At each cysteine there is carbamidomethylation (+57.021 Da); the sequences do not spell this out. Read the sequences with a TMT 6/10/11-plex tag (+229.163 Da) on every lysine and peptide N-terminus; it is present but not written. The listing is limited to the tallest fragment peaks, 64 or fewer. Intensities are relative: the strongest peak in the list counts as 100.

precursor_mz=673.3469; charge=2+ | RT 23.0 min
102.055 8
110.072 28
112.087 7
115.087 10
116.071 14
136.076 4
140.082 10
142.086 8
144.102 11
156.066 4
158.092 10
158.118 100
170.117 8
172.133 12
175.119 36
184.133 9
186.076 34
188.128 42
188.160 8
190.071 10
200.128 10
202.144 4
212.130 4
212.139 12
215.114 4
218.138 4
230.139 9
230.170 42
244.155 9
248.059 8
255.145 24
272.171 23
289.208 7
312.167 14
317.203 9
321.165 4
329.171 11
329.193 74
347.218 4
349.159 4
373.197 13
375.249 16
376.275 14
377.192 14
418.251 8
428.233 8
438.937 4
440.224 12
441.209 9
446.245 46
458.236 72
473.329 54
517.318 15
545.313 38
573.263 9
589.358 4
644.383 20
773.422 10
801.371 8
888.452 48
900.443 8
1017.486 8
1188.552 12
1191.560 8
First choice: SEVVEDEGPR, high
Calculated monoisotopic mass: 1344.6724 Da; Explained intensity: 51%; Measured neutral mass: 1344.679 Da
Labelled peaks: y1 175.119, y2 272.171, y3 329.193, y4 458.236, y5 573.263, y7 801.371, y8 900.443, b1 317.203, b2 446.245, b3 545.313, b4 644.383, b5 773.422, b6 888.452, b7 1017.486, y1-NH3 158.092, y2-NH3 255.145, y3-NH3 312.167, y4-H2O 440.224, y4-NH3 441.209, b2-H2O 428.233, a1 289.208, a2 418.251, a3 517.318, imm(E) 102.055, imm(R-NH3) 112.087, cleaved tag 230.170

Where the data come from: The sample originates from Mus musculus. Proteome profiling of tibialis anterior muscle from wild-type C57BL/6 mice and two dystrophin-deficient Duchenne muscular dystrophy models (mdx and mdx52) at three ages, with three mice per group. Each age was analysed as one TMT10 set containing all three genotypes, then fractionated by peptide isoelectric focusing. Sample conditions: strain: C57BL/6 background; material: tibialis anterior muscle; health: mixed: healthy and Duchenne muscular dystrophy models; time: 80 weeks of age; multiplexed genotypes: wild type, mdx, mdx52 (3 mice each); fraction: IEF fraction 15. The digest was prepared with trypsin. Run on Q Exactive, fragmented with HCD.